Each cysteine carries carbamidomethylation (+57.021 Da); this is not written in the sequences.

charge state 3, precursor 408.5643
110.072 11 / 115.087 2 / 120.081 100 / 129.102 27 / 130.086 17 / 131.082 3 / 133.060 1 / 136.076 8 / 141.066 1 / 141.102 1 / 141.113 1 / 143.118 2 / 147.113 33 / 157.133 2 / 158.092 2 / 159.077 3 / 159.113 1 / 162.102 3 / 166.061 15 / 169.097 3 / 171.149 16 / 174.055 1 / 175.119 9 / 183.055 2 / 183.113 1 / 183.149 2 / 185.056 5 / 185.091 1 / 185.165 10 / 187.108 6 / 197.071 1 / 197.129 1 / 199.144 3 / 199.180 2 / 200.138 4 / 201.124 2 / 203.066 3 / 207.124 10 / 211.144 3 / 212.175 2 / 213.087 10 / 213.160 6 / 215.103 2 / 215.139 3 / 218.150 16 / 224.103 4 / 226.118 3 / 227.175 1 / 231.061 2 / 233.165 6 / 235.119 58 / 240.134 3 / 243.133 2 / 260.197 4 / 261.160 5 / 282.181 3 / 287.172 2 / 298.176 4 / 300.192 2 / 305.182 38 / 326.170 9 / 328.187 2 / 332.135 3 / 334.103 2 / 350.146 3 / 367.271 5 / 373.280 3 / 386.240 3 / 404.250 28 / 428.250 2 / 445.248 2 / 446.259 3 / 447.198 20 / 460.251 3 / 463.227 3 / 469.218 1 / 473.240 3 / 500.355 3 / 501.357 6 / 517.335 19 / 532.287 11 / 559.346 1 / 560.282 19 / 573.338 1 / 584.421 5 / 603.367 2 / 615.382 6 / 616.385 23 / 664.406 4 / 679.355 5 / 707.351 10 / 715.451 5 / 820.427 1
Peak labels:
* 147.11 = y1
* 218.15 = y2
* 305.18 = y3
* 404.25 = y4
* 517.34 = y5
* 664.41 = y6
* 298.18 = y8+++
* 235.12 = b2
* 447.20 = b4
* 224.10 = b4++
* 560.28 = b5
* 707.35 = b6
* 820.43 = b7
* 460.25 = b8++
* 129.10 = y1-H2O
* 130.09 = y1-NH3
* 200.14 = y2-H2O
* 201.12 = y2-NH3
* 287.17 = y3-H2O
* 386.24 = y4-H2O
* 207.12 = a2
* 532.29 = a5
* 679.36 = a6
* 131.08 = int. SA-CO
* 141.07 = int. SA-H2O
* 159.08 = int. SA
* 159.11 = int. VS-CO
* 169.10 = int. VS-H2O
* 185.09 = int. PD-CO
* 185.17 = int. LV-CO
* 187.11 = int. VS
* 213.09 = int. PD
* 213.16 = int. LV
* 233.17 = int. IF-CO
* 261.16 = int. IF
* 282.18 = int. LVS-H2O
* 300.19 = int. LVS
* 326.17 = int. PDI
* 350.15 = int. HPD
* 463.23 = int. HPDI
* 473.24 = int. PDIF
* 110.07 = imm(H)
* 120.08 = imm(F)
Candidate sequences:
- PHPDIFLVSAK, 0.99
Modifications: none
Elemental formula: C58H90N14O15
Theoretical neutral mass: 1222.6710 Da
Precursor error: +0.1 ppm
Share of listed intensity explained: 74%
Bond coverage: 9 of 10
Residues the ladder does not order: P1-H2

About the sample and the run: Species listed for the study: Spodoptera frugiperda and Trichoplusia ni. Sample conditions: strain: Sf21; material: cells; extract: tryptic peptides, high pH reversed-phase prefractionated; method: MaxQuant Andromeda peak list, HCD FTMS. The digest was prepared with trypsin. The software merged each recognised isotope cluster into one peak at charge 1.